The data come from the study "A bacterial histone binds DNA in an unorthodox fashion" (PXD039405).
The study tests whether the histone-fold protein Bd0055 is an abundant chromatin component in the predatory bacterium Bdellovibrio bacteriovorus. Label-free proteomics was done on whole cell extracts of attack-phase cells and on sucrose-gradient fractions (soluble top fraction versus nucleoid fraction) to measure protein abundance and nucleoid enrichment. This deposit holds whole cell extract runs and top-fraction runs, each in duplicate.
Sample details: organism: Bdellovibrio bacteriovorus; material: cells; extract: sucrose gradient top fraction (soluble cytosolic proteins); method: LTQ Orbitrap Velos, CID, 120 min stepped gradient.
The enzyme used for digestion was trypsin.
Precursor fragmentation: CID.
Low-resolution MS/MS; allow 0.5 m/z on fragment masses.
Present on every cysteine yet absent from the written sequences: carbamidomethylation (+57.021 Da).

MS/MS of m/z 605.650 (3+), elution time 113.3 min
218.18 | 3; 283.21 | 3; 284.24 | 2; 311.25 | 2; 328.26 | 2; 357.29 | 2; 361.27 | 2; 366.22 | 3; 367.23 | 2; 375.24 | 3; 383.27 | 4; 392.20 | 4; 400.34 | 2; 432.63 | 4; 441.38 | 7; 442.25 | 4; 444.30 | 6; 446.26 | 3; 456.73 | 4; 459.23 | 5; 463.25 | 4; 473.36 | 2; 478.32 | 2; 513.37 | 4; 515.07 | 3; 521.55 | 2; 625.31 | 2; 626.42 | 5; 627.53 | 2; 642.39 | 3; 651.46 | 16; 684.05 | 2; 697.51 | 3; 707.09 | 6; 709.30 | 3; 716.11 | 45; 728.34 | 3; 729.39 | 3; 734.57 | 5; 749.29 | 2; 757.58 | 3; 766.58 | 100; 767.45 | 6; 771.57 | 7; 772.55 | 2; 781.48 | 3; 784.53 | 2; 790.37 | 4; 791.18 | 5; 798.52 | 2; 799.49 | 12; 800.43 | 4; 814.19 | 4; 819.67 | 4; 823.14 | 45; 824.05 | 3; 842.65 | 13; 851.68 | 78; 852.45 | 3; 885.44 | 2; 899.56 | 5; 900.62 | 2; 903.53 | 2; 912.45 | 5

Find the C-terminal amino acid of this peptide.
Lysine [K].

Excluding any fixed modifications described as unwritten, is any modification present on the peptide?
Yes, this peptide carries oxidation on M11.

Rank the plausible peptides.
* LGLTEEFILAM(ox)HPEAK	99%

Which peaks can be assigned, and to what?
218.18 y2 | 444.30 y4 | 728.34 y6 | 912.45 y8 | 513.37 y9^2+ | 651.46 y11^2+ | 716.11 y12^2+ | 766.58 y13^2+ | 823.14 y14^2+ | 851.68 y15^2+ | 903.53 b8 | 842.65 y15-18^2+ | 799.49 y7 or b14^2+

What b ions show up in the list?
b8.

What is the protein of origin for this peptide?
3-ketoacyl-ACP reductase (B9G79_16280, A0A1Z3NC12, Bdellovibrio bacteriovorus), residues 188 to 203.

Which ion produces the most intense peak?
Peak m/z 766.58 -> y13^2+: the last 13 residues (TEEFILAMHPEAK), charge 2+.